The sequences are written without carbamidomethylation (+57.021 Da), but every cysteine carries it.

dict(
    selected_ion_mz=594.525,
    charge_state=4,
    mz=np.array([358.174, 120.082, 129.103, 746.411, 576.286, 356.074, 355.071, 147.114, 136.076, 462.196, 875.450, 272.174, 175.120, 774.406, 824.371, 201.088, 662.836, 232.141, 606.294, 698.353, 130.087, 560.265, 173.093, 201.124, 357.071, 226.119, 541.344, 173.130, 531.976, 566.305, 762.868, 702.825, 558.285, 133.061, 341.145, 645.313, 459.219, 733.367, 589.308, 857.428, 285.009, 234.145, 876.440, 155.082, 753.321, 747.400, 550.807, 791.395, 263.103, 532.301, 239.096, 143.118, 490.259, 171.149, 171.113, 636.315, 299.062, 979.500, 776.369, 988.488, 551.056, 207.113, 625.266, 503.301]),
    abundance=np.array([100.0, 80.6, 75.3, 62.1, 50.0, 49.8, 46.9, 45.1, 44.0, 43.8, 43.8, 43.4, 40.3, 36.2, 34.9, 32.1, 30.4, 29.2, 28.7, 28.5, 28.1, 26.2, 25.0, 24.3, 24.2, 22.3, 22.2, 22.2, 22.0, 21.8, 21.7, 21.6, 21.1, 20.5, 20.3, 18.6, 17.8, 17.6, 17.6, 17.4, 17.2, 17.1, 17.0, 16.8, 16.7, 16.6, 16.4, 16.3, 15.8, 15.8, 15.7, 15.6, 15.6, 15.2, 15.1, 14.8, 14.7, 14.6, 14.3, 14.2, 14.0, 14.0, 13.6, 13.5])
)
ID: KFSM[Oxidation]DAGAFDAVVCSHHAHSGK
How sure: fairly high
Formula: C101H151N31O32S2
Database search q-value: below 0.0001
Organism: Arabidopsis thaliana
Residues the ladder does not order: K1-D5, A6-G7, A11-V12, V13-H16, H17-G21
Explained peaks:
147.114 y1
636.315 y6
560.265 y10^2
645.313 y12^2
702.825 y13^2
776.369 y14^2
625.266 b5
753.321 b7
824.371 b8
129.103 y1-H2O
130.087 y1-NH3
120.082 F immonium

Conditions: Sample from Arabidopsis thaliana. Protease used: trypsin. Source instrument: Q Exactive.